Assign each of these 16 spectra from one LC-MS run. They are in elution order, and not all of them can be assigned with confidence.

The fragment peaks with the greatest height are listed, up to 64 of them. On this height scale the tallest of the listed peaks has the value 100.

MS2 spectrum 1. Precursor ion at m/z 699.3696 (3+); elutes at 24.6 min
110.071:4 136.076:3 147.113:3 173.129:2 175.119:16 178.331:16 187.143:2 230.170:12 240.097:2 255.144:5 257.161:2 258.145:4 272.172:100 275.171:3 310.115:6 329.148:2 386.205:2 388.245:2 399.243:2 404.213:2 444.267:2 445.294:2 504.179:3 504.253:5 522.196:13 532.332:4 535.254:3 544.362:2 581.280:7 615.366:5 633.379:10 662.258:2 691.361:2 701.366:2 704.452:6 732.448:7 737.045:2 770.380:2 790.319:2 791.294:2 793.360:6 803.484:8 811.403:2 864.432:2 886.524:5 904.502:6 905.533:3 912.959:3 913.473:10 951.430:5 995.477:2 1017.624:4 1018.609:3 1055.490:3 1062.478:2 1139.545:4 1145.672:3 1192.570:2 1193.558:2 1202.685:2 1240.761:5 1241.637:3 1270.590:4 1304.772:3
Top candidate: K(+229.16)SSTVATLQGTPDHGDPR - high; or (+229.16)-KSSTVATLQGTPDHGDPR - very low
The peaks do not settle the modification site.
Annotation under the best match: y1 175.119, y2 272.172, y5 581.280, y7 793.360, y9 951.430, y11 1192.570, b2 445.294, b3 532.332, b4 633.379, b5 732.448, b6 803.484, b8 1017.624, b9 1145.672, b10 1202.685, b16^2 912.959, y2-17 255.144, b4-18 615.366, b7-18 886.524, a5 704.452, int. DHG 310.115, int. PDHGD 522.196, imm H 110.071, whole tag 230.170

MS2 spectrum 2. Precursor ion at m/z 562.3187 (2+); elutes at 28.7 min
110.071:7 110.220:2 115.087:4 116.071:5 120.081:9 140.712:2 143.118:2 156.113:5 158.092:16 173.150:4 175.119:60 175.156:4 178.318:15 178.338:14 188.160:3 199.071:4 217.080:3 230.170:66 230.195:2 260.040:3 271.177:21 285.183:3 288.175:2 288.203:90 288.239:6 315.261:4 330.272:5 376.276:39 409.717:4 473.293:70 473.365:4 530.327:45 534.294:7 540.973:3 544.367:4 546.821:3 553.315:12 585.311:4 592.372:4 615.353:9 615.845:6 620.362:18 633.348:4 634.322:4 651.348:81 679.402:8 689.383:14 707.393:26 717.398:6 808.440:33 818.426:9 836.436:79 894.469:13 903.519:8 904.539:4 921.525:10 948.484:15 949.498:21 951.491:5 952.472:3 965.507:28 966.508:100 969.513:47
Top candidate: (+229.16)-KDFSELR - very low; or K(+229.16)DFSELR - very low
The peaks do not settle the modification site.
Annotation under the best match: y1 175.119, y2 288.203, y5 651.348, b2 473.293, b3 620.362, b4 707.393, b5 836.436, y1-17 158.092, y2-17 271.177, y5-17 634.322, b4-18 689.383, b5-18 818.426, b5-18^2 409.717, a1 330.272, a3 592.372, a4 679.402, a5 808.440, p-18^2 553.315, int. SE-18 199.071, int. SE 217.080, imm F 120.081, whole tag 230.170

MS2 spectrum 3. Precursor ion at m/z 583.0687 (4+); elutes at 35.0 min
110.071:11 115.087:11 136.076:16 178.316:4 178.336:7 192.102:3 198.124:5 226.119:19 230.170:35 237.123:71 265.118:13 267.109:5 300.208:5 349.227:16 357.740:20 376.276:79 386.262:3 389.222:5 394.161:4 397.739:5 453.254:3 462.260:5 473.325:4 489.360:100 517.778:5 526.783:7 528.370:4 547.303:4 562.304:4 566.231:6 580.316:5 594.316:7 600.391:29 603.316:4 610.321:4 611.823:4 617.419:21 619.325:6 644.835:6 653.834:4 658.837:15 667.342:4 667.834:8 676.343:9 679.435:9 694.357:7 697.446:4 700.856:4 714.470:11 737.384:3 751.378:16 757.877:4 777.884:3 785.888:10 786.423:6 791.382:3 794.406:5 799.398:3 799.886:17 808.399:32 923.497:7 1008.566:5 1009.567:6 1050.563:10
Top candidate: TYEEGLK(+229.16)HEANNPQLK(+229.16) - very high
Annotation: y1 376.276, y2 489.360, y3 617.419, y4 714.470, y4^2 357.740, b2 265.118, b3 394.161, b7 1050.563, b8^2 594.316, b9^2 658.837, b10^2 694.357, b11^2 751.378, b12^2 808.399, y3-17 600.391, y4-17 697.446, y4-17^2 349.227, b12-18^2 799.398, b12-17^2 799.886, a2 237.123, int. PQ-28 198.124, int. PQ 226.119, int. HE 267.109, int. GLK(+229.16) 528.370, imm H 110.071, imm Y 136.076, whole tag 230.170

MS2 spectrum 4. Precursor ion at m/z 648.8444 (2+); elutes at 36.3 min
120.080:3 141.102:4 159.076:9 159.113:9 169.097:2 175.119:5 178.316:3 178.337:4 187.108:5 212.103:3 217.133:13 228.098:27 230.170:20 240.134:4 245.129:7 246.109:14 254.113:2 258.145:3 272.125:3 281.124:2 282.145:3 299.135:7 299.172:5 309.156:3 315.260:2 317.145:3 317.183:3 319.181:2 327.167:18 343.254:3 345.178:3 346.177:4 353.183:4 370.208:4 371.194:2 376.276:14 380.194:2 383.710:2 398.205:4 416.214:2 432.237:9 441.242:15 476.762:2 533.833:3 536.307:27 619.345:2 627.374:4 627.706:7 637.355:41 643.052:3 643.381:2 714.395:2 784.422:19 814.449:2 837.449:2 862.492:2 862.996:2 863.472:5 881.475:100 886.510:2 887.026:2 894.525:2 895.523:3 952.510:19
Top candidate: SASVAPFTC(+57.02)K(+229.16) - very high
Annotation: y1 376.276, y2 536.307, y3 637.355, y4 784.422, y5 881.475, y5^2 441.242, y6 952.510, y6^2 476.762, b2 159.076, b3 246.109, b4 345.178, b5 416.214, y3-18 619.345, y5-18 863.472, y5-18^2 432.237, b3-18 228.098, b4-18 327.167, b5-18 398.205, a4 317.183, int. AP-28 141.102, int. SV-28 159.113, int. AP 169.097, int. SV 187.108, int. PF-28 217.133, int. ASV-18 240.134, int. PF 245.129, int. ASV 258.145, int. PFT 346.177, imm F 120.080, whole tag 230.170

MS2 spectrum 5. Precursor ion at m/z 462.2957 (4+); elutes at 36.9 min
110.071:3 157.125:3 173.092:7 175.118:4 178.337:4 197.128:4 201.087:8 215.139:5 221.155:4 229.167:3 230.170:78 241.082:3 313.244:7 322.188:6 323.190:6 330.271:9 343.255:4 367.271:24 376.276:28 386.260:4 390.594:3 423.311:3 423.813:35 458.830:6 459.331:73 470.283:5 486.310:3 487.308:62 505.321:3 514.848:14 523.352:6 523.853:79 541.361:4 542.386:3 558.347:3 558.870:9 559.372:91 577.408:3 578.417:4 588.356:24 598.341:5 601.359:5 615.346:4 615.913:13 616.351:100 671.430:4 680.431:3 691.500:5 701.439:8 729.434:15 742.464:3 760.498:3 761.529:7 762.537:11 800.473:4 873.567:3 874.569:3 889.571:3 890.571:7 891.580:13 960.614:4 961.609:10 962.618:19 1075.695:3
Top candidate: K(+229.16)EELAEALK(+229.16)K(+229.16) - very high
Annotation: y1 376.276, y2^2 367.271, y3^2 423.813, y4^2 459.331, y5^2 523.853, y6^2 559.372, y7^2 615.913, y8^2 680.431, b2 487.308, b3 616.351, b4 729.434, b5 800.473, y5-18^2 514.848, y8-18^2 671.430, b2-17 470.283, b3-18 598.341, a1 330.271, a3 588.356, a4 701.439, int. AE-28 173.092, int. AE 201.087, int. ALK(+229.16) 542.386, whole tag 230.170

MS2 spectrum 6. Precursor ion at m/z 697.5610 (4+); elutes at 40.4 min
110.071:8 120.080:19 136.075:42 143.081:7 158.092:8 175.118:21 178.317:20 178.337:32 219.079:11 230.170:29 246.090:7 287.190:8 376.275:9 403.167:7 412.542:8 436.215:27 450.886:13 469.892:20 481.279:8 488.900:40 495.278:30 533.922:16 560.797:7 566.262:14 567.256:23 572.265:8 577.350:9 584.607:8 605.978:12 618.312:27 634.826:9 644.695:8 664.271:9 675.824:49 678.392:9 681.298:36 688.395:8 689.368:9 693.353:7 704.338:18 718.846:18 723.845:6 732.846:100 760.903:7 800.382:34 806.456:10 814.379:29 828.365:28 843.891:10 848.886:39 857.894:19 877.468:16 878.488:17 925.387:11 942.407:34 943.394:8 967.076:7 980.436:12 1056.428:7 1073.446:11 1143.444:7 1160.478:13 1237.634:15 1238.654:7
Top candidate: (+229.16)-GPPSR(+14.02)GGHMDDGGYSMNFNMSSSR - moderate
Annotation: y1 175.118, y4 436.215, y5 567.256, y6 681.298, y7 828.365, y8 942.407, y9 1073.446, y10 1160.478, b1 287.190, b8^2 495.278, b9^2 560.797, b10^2 618.312, b10^3 412.542, b11^2 675.824, b11^3 450.886, b12^2 704.338, b12^3 469.892, b13^2 732.846, b13^3 488.900, b14^2 814.379, b15^2 857.894, b15^3 572.265, b17^2 980.436, y1-17 158.092, y6-17 664.271, y8-17 925.387, y9-17 1056.428, b13-18^2 723.845, b15-18^2 848.886, int. SM 219.079, int. MN 246.090, imm H 110.071, imm F 120.080, imm Y 136.075, whole tag 230.170

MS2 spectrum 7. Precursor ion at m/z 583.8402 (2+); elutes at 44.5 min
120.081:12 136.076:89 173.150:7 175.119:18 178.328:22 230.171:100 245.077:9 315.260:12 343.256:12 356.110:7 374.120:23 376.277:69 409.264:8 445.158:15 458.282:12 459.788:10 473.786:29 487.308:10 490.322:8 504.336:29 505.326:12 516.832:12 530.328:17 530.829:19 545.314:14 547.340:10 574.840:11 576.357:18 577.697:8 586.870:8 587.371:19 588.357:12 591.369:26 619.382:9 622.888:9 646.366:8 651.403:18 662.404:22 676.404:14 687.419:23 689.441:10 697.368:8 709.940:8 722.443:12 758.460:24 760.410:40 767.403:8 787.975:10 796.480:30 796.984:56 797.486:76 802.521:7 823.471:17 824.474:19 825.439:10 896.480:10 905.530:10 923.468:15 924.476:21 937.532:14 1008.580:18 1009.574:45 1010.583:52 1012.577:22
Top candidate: (+229.16)-GITSVAFSR - moderate
Annotation: y1 175.119, y7 767.403, b4 588.357, b5 687.419, b6 758.460, b7 905.530, p-18^2 574.840, imm F 120.081, whole tag 230.171

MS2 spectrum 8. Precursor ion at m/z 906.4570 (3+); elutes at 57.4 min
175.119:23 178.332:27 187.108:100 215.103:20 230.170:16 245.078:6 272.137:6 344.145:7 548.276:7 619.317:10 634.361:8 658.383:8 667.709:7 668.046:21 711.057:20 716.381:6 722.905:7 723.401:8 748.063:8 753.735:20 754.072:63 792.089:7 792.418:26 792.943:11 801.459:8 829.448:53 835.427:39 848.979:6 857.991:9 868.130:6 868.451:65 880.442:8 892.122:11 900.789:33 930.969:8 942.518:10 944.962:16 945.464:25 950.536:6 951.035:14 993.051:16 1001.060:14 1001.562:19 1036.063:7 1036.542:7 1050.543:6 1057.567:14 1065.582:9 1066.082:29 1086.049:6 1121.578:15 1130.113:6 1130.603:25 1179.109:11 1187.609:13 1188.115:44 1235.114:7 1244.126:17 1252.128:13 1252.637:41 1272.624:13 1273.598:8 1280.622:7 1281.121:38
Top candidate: DVEDEETWIREK(+229.16)EPIAASTNR - very high
Annotation: y1 175.119, y5 548.276, y6 619.317, y8 829.448, y10^2 658.383, y11^2 722.905, y14^2 950.536, y15^2 1001.060, y16^2 1065.582, y17^2 1130.113, y18^2 1187.609, y19^2 1252.128, b2 215.103, b3 344.145, b12^2 880.442, b13^2 944.962, y2-17 272.137, y13-17^2 848.979, y17-17^2 1121.578, y18-17^2 1179.109, a2 187.108, p-17^3 900.789, whole tag 230.170, y11^2 13C 723.401, b13^2 13C 945.464, y15^2 13C 1001.562

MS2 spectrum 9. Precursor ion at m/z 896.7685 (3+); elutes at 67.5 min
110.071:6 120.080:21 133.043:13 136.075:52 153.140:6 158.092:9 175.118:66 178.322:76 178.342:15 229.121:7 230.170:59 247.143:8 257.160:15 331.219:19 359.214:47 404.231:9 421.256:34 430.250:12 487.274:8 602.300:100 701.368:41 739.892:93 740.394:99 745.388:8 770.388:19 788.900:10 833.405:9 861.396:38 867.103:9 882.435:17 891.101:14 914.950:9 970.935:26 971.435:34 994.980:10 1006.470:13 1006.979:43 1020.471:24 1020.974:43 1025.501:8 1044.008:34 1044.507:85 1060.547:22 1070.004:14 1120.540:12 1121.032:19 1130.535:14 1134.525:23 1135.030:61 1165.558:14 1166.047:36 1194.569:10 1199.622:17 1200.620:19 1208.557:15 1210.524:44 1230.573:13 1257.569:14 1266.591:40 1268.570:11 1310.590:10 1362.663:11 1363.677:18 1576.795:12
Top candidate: (+229.16)-EAGDVC(+57.02)YADVYRD(-18.01)GTGVVEFVR - low; or (+229.16)-EAGDVC(+57.02)YADVYRDGT(-18.01)GVVEFVR - very low
The peaks do not settle the modification site.
Annotation under the best match: y1 175.118, y3 421.256, y10 1060.547, y13^2 739.892, y18^2 1044.008, y21^2 1165.558, b1 359.214, b2 430.250, b3 487.274, b4 602.300, b5 701.368, b6 861.396, b9 1210.524, b16^2 970.935, b17^2 1020.471, b18^2 1070.004, b19^2 1134.525, y1-17 158.092, y2-17 257.160, y3-17 404.231, y11-17 1199.622, y14-17 1576.795, y14-17^2 788.900, y20-18^2 1121.032, a1 331.219, a6 833.405, p-17^3 891.101, int. VE 229.121, int. FV 247.143, imm F 120.080, imm C(cam) 133.043, imm Y 136.075, whole tag 230.170, y13^2 13C 740.394, b16^2 13C 971.435, b17^2 13C 1020.974, b19^2 13C 1135.030, y11-17 13C 1200.620

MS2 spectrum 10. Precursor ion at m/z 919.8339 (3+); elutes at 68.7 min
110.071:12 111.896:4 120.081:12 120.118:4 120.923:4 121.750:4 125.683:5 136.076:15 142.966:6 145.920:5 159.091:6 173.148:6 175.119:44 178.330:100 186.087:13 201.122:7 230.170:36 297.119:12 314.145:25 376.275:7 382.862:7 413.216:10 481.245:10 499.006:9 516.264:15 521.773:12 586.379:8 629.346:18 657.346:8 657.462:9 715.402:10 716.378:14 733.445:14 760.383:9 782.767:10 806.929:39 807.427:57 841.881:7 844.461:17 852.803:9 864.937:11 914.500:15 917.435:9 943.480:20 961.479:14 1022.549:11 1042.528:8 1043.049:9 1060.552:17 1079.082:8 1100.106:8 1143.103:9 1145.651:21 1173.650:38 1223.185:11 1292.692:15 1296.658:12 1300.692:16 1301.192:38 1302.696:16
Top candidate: GQQVFLK(+229.16)DIWPTRDEIQAVER - high
Annotation: y1 175.119, y6 715.402, y7 844.461, y11^2 657.346, y13^2 806.929, y15^2 1043.049, b2 186.087, b3 314.145, b4 413.216, b8 1145.651, y11-17 1296.658, b3-17 297.119, int. LK(+229.16)D 586.379, int. FLK(+229.16)D 733.445, imm F 120.081, imm W 159.091, whole tag 230.170, y13^2 13C 807.427

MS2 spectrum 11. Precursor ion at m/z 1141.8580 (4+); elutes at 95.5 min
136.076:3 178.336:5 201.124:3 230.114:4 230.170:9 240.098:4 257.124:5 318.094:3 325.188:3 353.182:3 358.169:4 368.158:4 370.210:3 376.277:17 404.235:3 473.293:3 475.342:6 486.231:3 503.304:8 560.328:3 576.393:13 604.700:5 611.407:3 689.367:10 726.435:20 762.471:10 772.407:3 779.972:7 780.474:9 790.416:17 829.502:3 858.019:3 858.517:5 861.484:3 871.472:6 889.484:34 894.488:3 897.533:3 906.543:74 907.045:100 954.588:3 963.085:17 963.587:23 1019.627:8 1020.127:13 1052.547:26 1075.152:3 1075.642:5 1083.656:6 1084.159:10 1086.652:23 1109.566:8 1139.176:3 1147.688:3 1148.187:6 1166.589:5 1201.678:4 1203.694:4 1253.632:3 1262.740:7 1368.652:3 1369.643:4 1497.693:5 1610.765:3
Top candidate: (+229.16)-SSVGETVYGGSDELSDDITQQQLLPGVK(+229.16)DPNLWTVK(+229.16) as its M+1 isotope - very high
Annotation: y1 376.277, y2 475.342, y3 576.393, y4 762.471, y7 1086.652, y8 1201.678, y9^2 779.972, y10^2 829.502, y11^2 858.019, y12^2 906.543, y12^3 604.700, y13^2 963.085, y14^2 1019.627, y15^2 1083.656, y16^2 1147.688, b2 404.235, b3 503.304, b4 560.328, b5 689.367, b6 790.416, b7 889.484, b8 1052.547, b9 1109.566, b10 1166.589, b11 1253.632, b12 1368.652, b13 1497.693, b14 1610.765, y12-18^2 897.533, y15-17^2 1075.152, y16-17^2 1139.176, b6-18 772.407, b7-18 871.472, a7 861.484, int. TV 201.124, int. TQ 230.114, int. QQ 257.124, int. SDD 318.094, int. PNL 325.188, int. QQL 370.210, int. K(+229.16)D 473.293, int. TQQQ 486.231, int. PGVK(+229.16) 611.407, int. PGVK(+229.16)D 726.435, imm Y 136.076, whole tag 230.170, y9^2 13C 780.474, y11^2 13C 858.517, y12^2 13C 907.045, y13^2 13C 963.587, y14^2 13C 1020.127, y15^2 13C 1084.159, y16^2 13C 1148.187

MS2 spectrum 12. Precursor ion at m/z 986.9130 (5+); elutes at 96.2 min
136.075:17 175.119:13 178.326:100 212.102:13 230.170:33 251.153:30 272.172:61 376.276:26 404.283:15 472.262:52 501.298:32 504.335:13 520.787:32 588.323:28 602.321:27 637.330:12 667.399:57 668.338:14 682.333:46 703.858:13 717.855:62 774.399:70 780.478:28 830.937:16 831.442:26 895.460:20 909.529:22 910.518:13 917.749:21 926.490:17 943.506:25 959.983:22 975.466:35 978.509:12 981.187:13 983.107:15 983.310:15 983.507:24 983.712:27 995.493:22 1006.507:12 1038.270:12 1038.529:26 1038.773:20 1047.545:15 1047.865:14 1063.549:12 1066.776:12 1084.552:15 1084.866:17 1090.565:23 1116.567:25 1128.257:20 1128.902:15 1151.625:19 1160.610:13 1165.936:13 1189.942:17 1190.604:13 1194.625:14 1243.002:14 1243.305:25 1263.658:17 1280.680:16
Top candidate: (+229.16)-RN(+0.98)GTGINPYC(+57.02)ALIEEAYGLDK(+229.16)IEFLQSHENQEIYQK(+229.16) as its M+1 isotope - high
Annotation: y1 376.276, y2 504.335, y3 667.399, y4 780.478, y5 909.529, y7 1151.625, y8 1280.680, y19^3 926.490, y22^3 1047.545, y23^3 1090.565, y24^3 1128.257, b2 501.298, b2^2 251.153, b7 943.506, b7^2 472.262, b8^2 520.787, b9^2 602.321, b10^2 682.333, b11^2 717.855, b12^2 774.399, b13^2 830.937, b14^2 895.460, b15^2 959.983, b16^2 995.493, y8-17 1263.658, p-18^5 983.107, p-17^5 983.310, int. NP 212.102, imm Y 136.075, whole tag 230.170, b13^2 13C 831.442, p-17^5 13C 983.507, p-17^5 13C2 983.712

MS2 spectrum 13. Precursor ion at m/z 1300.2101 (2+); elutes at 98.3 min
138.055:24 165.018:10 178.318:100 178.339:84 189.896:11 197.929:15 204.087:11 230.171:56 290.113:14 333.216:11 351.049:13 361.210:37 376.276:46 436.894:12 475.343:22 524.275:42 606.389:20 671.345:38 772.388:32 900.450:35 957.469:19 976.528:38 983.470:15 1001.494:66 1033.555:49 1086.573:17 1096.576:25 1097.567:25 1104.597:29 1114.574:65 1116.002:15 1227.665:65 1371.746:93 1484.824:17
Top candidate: (+229.16)-MYFTQTLLPGLAGPSGEMVK(+229.16) as its M+1 isotope - very high
Annotation: y1 376.276, y2 475.343, y3 606.389, y7 976.528, y8 1033.555, y9 1104.597, y12 1371.746, y13 1484.824, b1 361.210, b2 524.275, b3 671.345, b4 772.388, b5 900.450, b6 1001.494, b7 1114.574, b8 1227.665, y9-18 1086.573, b7-18 1096.576, b7-17 1097.567, a1 333.216, whole tag 230.171

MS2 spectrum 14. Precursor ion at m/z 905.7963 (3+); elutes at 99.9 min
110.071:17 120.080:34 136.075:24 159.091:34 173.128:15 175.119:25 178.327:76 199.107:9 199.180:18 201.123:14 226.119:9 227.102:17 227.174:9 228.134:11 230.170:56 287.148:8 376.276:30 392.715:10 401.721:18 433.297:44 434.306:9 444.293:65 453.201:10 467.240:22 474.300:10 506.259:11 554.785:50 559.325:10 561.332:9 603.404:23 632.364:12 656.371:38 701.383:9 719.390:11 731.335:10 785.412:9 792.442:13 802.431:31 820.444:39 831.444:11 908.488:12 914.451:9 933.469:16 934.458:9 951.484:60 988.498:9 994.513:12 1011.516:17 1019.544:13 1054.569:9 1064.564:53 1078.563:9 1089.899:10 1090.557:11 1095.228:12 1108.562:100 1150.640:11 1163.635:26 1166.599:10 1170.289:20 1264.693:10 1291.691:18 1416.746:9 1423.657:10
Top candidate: (+229.16)-MLSASTMLVQWEPPEEPN(+0.98)GLVR as its M+1 isotope - high
Annotation: y1 175.119, y4 444.293, y5 559.325, y6 656.371, y7 785.412, y8 914.451, y9 1011.516, y9^2 506.259, y10 1108.562, y10^2 554.785, b2 474.300, b3 561.332, b4 632.364, b5 719.390, b6 820.444, b7 951.484, b8 1064.564, b9 1163.635, b10 1291.691, y10-18 1090.557, b5-18 701.383, b6-18 802.431, b7-18 933.469, int. LS-28 173.128, int. EP-28 199.107, int. LS 201.123, int. EP 227.102, int. VQ 228.134, int. EPPE 453.201, imm W 159.091, whole tag 230.170

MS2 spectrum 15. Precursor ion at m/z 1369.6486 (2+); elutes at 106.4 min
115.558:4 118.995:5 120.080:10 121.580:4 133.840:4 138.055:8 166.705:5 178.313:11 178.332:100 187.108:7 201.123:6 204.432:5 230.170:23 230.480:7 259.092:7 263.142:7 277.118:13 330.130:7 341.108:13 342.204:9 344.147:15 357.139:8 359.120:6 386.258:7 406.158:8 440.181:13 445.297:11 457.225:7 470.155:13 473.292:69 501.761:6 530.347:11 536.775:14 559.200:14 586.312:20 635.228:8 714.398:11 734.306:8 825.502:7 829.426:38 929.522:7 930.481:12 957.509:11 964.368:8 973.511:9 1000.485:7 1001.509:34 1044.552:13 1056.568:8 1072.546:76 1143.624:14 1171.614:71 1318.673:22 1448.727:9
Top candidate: DK(+229.16)PSGDTAAVFEEGGDVDDLLDMI - high
Annotation: y2 263.142, b2 473.292, b5 714.398, b6 829.426, b8 1001.509, b9 1072.546, b10 1171.614, b11 1318.673, a2 445.297, a8 973.511, a9 1044.552, a10 1143.624, int. EE 259.092, int. FE 277.118, int. DVD 330.130, int. DLL 342.204, int. DDL 344.147, int. PSGD 357.139, int. EGGD 359.120, int. FEE 406.158, imm F 120.080, whole tag 230.170

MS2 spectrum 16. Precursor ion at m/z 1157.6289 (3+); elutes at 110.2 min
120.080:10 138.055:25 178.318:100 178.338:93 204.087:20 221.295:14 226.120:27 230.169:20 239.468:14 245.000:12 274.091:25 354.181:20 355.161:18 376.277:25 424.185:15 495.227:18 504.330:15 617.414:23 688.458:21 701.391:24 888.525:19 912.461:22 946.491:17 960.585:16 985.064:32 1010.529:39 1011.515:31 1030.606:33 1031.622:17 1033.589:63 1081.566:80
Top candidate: (+229.16)-SFFWNVAPGAESAVASFVTQLAAAEALQK(+229.16) as its M+2 isotope - high
Annotation: y1 376.277, y2 504.330, y3 617.414, y4 688.458, y6 888.525, y8 1030.606, b6 1010.529, b7 1081.566, int. APG 226.120, int. PGAE 355.161, imm F 120.080, whole tag 230.169

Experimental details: The material is from Homo sapiens. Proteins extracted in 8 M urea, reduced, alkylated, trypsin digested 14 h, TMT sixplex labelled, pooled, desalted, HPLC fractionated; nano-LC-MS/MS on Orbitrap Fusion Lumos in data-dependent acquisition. Conditions of this sample: material: cultured cells. The peptides result from digestion with trypsin. The spectra come from Orbitrap Fusion Lumos, and fragmentation was by HCD.